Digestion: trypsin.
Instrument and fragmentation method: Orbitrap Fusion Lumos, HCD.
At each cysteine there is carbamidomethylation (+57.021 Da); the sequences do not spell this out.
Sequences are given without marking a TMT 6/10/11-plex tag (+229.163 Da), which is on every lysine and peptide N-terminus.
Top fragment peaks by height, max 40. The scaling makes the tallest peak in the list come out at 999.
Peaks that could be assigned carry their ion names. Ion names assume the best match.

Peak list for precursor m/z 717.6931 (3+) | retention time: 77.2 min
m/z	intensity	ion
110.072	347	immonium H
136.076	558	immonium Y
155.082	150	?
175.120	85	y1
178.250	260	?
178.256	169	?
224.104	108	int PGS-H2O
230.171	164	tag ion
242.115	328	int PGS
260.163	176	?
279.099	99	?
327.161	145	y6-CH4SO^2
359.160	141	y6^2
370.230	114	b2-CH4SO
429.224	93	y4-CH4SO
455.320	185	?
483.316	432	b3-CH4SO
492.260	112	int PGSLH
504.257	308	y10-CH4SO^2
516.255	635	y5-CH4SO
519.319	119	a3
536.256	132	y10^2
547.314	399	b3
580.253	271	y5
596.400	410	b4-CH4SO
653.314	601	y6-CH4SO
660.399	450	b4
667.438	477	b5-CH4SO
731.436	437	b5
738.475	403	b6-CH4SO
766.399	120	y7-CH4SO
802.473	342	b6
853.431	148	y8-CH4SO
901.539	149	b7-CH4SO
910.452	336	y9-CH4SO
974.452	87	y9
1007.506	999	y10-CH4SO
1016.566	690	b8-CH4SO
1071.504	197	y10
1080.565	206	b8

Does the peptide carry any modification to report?
Yes, the peptide has oxidation on M1 and oxidation on M16.

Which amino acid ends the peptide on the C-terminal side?
Arginine, R.

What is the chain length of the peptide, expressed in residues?
The peptide has 18 residues.

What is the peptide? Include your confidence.
M[Oxidation]GIIAAYDPGSLHSNM[Oxidation]GR
P(correct): 99%

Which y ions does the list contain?
y1, y5, y6, y9 and y10.

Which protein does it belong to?
Triosephosphate isomerase (Dhaf_2635, B8FW49), residues 127 to 144.